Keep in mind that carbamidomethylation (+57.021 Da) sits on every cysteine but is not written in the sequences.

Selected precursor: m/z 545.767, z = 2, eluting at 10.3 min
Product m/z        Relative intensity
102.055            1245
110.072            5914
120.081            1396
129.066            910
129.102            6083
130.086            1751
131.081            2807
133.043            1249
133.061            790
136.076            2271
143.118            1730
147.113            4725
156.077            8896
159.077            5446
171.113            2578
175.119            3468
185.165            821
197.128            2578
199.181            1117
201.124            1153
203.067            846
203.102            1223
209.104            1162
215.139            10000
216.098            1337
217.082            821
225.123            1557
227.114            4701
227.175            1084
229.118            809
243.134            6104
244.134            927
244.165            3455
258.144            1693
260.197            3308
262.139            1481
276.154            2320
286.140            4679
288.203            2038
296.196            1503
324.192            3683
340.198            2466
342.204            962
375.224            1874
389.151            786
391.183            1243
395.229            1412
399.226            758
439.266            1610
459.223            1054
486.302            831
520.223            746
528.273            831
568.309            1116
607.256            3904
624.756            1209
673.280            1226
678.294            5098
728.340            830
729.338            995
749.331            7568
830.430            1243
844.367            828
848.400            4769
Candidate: ELVAASEDEK (prob. 0.99)
PTMs: none | Molecular formula: C45H75N11O20 | Monoisotopic mass: 1089.5190 Da | Matched intensity: 42% | Cleavages seen: 8 of 9 | Observed mass: 1089.519 Da
Fragment matches: 147.113 = y1 | 276.154 = y2 | 391.183 = y3 | 520.223 = y4 | 607.256 = y5 | 678.294 = y6 | 749.331 = y7 | 848.400 = y8 | 243.134 = b2 | 342.204 = b3 | 129.102 = y1-H2O | 130.086 = y1-NH3 | 258.144 = y2-H2O | 225.123 = b2-H2O | 324.192 = b3-H2O | 395.229 = b4-H2O | 102.055 = a1 | 215.139 = a2

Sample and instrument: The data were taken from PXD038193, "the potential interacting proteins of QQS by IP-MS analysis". This sample is of Arabidopsis thaliana origin. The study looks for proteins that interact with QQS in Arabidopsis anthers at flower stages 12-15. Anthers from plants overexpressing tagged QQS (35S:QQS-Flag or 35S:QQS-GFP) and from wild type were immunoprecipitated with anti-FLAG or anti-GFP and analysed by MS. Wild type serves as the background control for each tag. Sample conditions: material: anthers; time: flower stage 12-15; genotype: QQS overexpression (35S:QQS-Flag); extract: anti-FLAG immunoprecipitation. Cleavage enzyme: trypsin. MS2 spectra: HCD, acquired on LTQ.